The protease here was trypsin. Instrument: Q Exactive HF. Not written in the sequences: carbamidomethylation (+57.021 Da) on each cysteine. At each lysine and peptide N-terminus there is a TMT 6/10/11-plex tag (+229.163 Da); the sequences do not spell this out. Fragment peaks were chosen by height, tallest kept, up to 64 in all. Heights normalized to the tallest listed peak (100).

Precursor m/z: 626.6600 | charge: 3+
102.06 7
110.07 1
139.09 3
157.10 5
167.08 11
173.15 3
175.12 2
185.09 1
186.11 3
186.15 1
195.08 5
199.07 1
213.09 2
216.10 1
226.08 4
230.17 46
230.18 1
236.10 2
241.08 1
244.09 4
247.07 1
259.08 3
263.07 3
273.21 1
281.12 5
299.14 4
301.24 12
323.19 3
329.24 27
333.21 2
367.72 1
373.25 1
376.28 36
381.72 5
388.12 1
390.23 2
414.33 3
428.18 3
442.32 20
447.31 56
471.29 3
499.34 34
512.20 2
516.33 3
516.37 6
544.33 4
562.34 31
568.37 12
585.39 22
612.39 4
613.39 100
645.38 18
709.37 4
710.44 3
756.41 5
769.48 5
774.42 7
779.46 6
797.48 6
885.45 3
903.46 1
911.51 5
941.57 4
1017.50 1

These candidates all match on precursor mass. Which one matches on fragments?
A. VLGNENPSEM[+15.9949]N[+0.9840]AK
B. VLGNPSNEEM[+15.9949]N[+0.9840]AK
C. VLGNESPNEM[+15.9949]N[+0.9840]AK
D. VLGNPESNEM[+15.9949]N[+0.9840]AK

Answer: B
Counting the matched b and y ions gives 8 for A, 11 for B, 8 for C and 9 for D.

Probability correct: 0.99
Matched peaks: immonium E at 102.06; internal-PS-CO at 157.10; internal-PS-H2O at 167.08; internal-PS at 185.09; internal-NE-CO at 216.10; internal-NE-H2O at 226.08; tag ion at 230.17; internal-NE at 244.09; internal-M[+15.9949]N[+0.9840] at 263.07; internal-NPS-H2O at 281.12; internal-NPS at 299.14; a1 at 301.24; b1 at 329.24; y1 at 376.28; a2 at 414.33; internal-PSNE at 428.18; b2 at 442.32; y2 at 447.31; b3 at 499.34; y3-H2O at 544.33; y3 at 562.34; a4 at 585.39; b4 at 613.39; y4-CH4SO at 645.38; y4 at 709.37; b5 at 710.44; a6 at 769.48; y5-CH4SO at 774.42; b6-H2O at 779.46; b6 at 797.48; y6-CH4SO at 903.46; b7 at 911.51; y7-CH4SO at 1017.50